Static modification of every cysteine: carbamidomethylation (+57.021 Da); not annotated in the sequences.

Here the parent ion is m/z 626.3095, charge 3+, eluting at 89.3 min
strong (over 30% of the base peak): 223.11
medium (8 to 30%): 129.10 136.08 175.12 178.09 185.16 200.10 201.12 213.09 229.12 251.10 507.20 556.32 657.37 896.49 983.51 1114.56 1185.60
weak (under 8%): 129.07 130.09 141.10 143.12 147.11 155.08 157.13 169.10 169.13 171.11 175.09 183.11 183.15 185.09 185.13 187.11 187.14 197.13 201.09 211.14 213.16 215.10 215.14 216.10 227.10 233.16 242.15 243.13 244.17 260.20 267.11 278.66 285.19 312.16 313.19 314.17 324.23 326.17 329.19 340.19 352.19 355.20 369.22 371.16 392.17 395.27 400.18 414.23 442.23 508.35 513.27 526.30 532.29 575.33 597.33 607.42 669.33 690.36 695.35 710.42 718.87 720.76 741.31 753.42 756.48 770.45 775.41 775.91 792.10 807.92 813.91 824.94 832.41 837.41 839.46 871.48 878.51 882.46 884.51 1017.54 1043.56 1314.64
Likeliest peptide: SYAGALEAMSGEIAHELK - 99%
Molecular formula: C81H129N21O28S
Intensity explained: 45%
Bonds covered: 12 of 17
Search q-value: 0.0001
Observed mass: 1875.907 Da
Stretches of unproven order: S1-Y2, A3-L6, H15-E16
Marked peaks: {"y1-H2O": 129.10, "y1-NH3": 130.09, "immonium Y": 136.08, "y1": 147.11, "int(AGA)": 200.10, "a2": 223.11, "int(GAL)": 242.15, "b2": 251.10, "y2": 260.20, "int(AGAL)": 313.19, "int(ALE)": 314.17, "y4": 526.30, "y5": 597.33, "y6": 710.42, "y16^2": 813.91, "y7": 839.46, "y8": 896.49, "y9": 983.51, "y10": 1114.56, "y11": 1185.60, "y12": 1314.64}

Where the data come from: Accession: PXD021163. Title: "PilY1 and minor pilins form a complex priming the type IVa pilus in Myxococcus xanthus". This sample is of Myxococcus xanthus DK 1622 origin. Experimental condition: strain: DK1622 derivative. Peptides were produced with trypsin as the protease. Mass spectrometer used: Q Exactive.